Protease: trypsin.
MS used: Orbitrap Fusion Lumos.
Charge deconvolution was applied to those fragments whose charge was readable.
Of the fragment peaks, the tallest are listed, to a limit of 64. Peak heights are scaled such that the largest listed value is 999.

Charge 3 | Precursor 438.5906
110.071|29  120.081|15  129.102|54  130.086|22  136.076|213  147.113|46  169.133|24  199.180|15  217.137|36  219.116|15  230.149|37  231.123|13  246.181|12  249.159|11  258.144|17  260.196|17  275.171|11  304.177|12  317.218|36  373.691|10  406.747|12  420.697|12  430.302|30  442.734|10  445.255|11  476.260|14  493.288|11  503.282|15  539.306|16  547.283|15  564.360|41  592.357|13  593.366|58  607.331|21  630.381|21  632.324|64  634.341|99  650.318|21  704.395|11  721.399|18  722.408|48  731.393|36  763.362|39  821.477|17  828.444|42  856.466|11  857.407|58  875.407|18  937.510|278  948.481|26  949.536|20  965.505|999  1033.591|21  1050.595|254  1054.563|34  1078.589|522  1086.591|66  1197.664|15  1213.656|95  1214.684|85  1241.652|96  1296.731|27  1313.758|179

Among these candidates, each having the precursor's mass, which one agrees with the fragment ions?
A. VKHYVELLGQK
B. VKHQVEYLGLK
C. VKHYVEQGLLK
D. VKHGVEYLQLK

B
Matched b and y ions: 5 for A, 15 for B, 8 for C and 6 for D.

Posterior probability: 0.99
Marked peaks:
* 110.07 = immonium H
* 129.10 = y1-H2O
* 130.09 = y1-NH3
* 136.08 = immonium Y
* 147.11 = y1
* 260.20 = y2
* 317.22 = y3
* 430.30 = y4
* 442.73 = b7++
* 476.26 = b4-NH3
* 493.29 = b4
* 564.36 = a5
* 592.36 = b5
* 593.37 = y5
* 704.40 = y6-H2O
* 721.40 = b6
* 722.41 = y6
* 821.48 = y7
* 949.54 = y8
* 1054.56 = b9
* 1086.59 = y9
* 1197.66 = y10-NH3
* 1214.68 = y10
* 1313.76 = precursor